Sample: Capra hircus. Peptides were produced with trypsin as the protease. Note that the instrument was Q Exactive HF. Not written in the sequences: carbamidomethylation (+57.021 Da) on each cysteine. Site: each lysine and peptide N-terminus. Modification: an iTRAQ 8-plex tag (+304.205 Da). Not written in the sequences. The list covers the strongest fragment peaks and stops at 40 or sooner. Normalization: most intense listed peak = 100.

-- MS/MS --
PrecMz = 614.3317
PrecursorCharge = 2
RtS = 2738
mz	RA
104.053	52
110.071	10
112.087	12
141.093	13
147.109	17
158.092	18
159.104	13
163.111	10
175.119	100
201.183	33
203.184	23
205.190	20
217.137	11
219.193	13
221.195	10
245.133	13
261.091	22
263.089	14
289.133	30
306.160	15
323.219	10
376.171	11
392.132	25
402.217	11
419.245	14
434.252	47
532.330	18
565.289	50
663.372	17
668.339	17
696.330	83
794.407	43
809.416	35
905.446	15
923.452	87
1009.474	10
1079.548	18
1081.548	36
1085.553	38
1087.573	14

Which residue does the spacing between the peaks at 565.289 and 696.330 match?
With a residue mass of 131.040, methionine (M) matches the gap of 131.041.

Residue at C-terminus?
R, that is, arginine.

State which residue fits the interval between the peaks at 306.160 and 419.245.
The step is 113.085; leucine or isoleucine (L/I) has residue mass 113.084 and matches it.

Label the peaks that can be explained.
- y1+ +R, 175.119
- y2+ +M, 306.160
- y3+ +I, 419.245
- y4+ +I, 532.330
- y5+ +M, 663.372
- y6+ +M, 794.407
- b1+ +E, 434.252
- b2+ +M, 565.289
- b3+ +M, 696.330
- b4+ +I, 809.416
- y1-NH3+, 158.092
- y2-NH3+, 289.133
- y3-NH3+, 402.217
- a3+, 668.339
- internal-MI-CO, 217.137
- internal-MI, 245.133
- internal-MM, 263.089
- internal-MMI, 376.171
- immonium M, 104.053
- immonium R-NH3, 112.087

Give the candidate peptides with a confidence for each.
EMMIIMR (prob. 99%)

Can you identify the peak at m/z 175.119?
m/z 175.119 is labelled y1+, which refers to the last residue (R), charge 1+.

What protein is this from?
DNA repair protein RAD50 (RAD50, A0A452DTR2), residues 1106 to 1112; the same sequence is also encoded elsewhere (other genes: 5).